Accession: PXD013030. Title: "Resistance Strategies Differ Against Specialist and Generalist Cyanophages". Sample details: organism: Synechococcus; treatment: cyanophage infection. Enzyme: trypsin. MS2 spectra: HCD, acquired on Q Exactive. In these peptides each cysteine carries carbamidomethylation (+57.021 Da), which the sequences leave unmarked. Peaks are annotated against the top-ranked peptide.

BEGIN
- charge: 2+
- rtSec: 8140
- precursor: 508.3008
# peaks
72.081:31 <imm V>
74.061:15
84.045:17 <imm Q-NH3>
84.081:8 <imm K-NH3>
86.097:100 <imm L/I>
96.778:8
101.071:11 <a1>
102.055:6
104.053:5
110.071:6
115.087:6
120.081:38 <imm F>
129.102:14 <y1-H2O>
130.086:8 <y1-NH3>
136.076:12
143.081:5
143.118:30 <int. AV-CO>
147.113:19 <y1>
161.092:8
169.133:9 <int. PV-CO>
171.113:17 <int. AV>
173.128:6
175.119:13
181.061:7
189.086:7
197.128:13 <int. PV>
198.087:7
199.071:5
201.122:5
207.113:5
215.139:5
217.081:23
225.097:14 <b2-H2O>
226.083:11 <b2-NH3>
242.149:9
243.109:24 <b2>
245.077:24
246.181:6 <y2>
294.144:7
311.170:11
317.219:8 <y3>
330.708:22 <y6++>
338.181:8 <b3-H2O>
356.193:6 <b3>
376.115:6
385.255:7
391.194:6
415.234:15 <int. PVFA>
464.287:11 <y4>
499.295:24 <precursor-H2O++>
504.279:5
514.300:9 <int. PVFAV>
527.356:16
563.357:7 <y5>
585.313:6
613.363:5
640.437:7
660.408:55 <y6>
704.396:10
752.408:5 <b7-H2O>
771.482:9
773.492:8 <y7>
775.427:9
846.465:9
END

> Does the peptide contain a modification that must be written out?
No modifications to list.

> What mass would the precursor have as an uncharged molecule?
The m/z less the proton mass (1.00728), all multiplied by 2, is 1014.587 Da.

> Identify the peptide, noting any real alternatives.
QNIPVFAVK
Conf.: very strong

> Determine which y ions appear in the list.
y1, y2, y3, y4, y5, y6 and y7.

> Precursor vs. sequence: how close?
The computed m/z is 508.3004; the error is therefore +0.8 ppm.

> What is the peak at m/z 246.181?
You are looking at y2 at m/z 246.181, which corresponds to the last 2 residues (VK), charge 1+.